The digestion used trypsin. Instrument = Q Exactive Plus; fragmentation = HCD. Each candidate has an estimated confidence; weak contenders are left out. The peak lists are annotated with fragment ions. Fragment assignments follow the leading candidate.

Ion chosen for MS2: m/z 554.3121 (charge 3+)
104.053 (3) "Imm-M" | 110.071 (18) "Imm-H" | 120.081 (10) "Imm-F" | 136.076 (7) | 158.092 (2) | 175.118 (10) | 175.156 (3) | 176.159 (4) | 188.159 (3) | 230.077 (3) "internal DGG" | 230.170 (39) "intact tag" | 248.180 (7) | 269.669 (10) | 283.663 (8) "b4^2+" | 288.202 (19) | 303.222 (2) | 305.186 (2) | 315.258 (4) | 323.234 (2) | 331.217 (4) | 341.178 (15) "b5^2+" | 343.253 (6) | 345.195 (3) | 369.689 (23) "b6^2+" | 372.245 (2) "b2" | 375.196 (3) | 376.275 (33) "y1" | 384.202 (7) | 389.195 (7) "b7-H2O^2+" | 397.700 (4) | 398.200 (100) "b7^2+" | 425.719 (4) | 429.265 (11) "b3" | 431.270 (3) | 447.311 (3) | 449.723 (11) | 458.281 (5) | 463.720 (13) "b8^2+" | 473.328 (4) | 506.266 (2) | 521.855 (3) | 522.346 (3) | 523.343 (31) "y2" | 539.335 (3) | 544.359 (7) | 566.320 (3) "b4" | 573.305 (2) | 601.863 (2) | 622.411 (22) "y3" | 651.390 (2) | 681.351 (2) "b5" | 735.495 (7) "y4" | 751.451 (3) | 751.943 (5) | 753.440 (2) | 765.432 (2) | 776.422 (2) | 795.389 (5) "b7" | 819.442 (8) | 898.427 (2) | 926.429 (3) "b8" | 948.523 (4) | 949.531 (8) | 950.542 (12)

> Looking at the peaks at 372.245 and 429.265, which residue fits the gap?
Between the peaks lies a gap of 57.020, matching glycine (G), for which the residue mass is 57.021.

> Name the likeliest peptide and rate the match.
1) [TMT6plex]-AAGHDGGMIVFK[TMT6plex] 99%

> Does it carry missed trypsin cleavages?
None were missed.

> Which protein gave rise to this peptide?
Coatomer subunit alpha (COPA, H9L3L2), residues 307 to 318; number of other genes with the same peptide: 1.